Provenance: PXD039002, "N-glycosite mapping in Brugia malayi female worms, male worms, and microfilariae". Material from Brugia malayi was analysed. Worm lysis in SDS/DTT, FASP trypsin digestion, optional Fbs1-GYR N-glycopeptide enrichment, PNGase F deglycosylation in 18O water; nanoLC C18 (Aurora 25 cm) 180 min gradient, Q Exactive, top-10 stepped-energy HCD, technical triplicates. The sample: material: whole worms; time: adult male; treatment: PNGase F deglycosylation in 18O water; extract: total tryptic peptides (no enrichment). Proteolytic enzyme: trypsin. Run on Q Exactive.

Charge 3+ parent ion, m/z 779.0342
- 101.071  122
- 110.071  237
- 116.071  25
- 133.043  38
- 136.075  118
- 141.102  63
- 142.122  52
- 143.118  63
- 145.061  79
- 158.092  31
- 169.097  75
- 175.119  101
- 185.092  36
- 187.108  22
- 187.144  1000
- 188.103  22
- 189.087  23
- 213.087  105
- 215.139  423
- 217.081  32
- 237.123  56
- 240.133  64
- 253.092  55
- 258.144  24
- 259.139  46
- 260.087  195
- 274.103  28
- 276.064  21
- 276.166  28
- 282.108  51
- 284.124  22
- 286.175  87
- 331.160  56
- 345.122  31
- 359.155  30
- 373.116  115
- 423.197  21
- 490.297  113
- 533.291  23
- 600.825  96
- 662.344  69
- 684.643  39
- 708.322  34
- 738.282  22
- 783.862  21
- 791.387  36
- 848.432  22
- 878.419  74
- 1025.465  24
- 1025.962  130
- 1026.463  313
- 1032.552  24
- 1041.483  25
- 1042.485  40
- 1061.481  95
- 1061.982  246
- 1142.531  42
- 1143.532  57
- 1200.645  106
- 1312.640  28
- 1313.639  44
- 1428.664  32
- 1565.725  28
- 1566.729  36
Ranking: {"TLAPDC[+57.0215]IHDGITYSEGDTITR": "99%"}
Modifications: carbamidomethylation on C6
Monoisotopic mass: 2334.0798 Da
Matched intensity: 60%
Cleavages seen: 11 of 20
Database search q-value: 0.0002
Labelled peaks:
a2+ 187.144
b2+ 215.139
H immonium 110.071
Y immonium 136.075
internal PDC[+57.0215] 373.116
y4+ 490.297
internal PD 213.087
y1+ 175.119
b3+ 286.175
internal AP 169.097
y8+ 878.419
y6+ 662.344
internal AP-CO 141.102
y10+ 13C 1143.532
internal HD 253.092
y2-NH3+ 259.139
y12+ 13C 1313.639
y10+ 1142.531
C(cam) immonium 133.043
y7+ 791.387
internal PD-CO 185.092
internal SE 217.081
y1-NH3+ 158.092
y12+ 1312.640
y2+ 276.166
internal SEG 274.103
y9+ 1041.483
y18++ 1025.465
internal SE-CO 189.087
internal APD 284.124
internal PDC[+57.0215]IHD 738.282
internal DC[+57.0215] 276.064
internal IHDG 423.197